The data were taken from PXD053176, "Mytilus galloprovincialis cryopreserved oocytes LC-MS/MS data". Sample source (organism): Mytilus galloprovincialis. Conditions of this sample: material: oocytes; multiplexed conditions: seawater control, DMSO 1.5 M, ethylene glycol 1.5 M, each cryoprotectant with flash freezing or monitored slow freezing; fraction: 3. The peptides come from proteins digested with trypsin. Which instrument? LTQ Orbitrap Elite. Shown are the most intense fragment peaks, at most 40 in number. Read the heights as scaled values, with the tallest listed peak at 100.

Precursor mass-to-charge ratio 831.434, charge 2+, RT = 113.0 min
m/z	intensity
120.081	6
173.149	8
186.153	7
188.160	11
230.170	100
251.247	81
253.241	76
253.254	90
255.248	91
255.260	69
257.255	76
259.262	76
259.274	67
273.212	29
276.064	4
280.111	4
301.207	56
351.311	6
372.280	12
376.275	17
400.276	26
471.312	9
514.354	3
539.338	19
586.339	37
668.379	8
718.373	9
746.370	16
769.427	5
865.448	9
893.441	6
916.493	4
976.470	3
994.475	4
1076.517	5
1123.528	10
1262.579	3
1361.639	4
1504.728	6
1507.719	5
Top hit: [+229.1629]-AVADC[+57.0215]FTEYK[+229.1629]
Confidence in the match: 0.99
Next best: n/a
Chemical formula: C69[13C]8H118N14[15N]2O22S; Monoisotopic mass: 1660.8536 Da; Intensity explained: 36%; Source protein: V-type proton ATPase subunit (MGAL_10B042945, A0A8B6G7D2); Protein positions: 266-275; Organism: Mytilus galloprovincialis
Labelled peaks: 376.275 -> y1, 539.338 -> y2, 668.379 -> y3, 769.427 -> y4, 916.493 -> y5, 1076.517 -> y6, 1262.579 -> y8, 1361.639 -> y9, 301.207 -> b1, 400.276 -> b2, 471.312 -> b3, 586.339 -> b4, 746.370 -> b5, 893.441 -> b6, 994.475 -> b7, 1123.528 -> b8, 976.470 -> b7-H2O, 273.212 -> a1, 372.280 -> a2, 718.373 -> a5, 120.081 -> immonium F, 230.170 -> tag ion